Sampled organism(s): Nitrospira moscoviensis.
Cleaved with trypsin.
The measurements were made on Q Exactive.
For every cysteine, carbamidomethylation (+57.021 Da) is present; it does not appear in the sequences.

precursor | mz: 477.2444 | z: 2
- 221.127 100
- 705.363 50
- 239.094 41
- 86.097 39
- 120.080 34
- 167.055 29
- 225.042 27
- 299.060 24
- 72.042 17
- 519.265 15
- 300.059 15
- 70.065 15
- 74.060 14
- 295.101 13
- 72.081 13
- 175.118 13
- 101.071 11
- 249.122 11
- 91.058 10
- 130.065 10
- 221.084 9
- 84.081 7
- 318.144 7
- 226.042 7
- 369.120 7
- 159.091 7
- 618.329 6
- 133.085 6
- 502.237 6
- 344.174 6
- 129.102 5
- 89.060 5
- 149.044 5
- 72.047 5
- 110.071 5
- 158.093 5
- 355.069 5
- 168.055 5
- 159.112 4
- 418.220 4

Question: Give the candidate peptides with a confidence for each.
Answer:
1) TFSVTGWR [almost certain]

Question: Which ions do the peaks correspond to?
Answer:
175.118,y1
418.220,y3
519.265,y4
618.329,y5
705.363,y6
249.122,b2
158.093,y1-NH3
344.174,y2-NH3
502.237,y4-NH3
318.144,b3-H2O
74.060,a1
221.127,a2
72.081,immonium V
120.080,immonium F
159.091,immonium W

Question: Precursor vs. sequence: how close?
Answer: m/z (calc) = 477.2456; error = -2.5 ppm.

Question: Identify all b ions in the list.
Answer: b2.

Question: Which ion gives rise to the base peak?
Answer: m/z 221.127: a2, the first 2 residues (TF), charge 1+, minus CO.

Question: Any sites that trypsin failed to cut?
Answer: None were missed.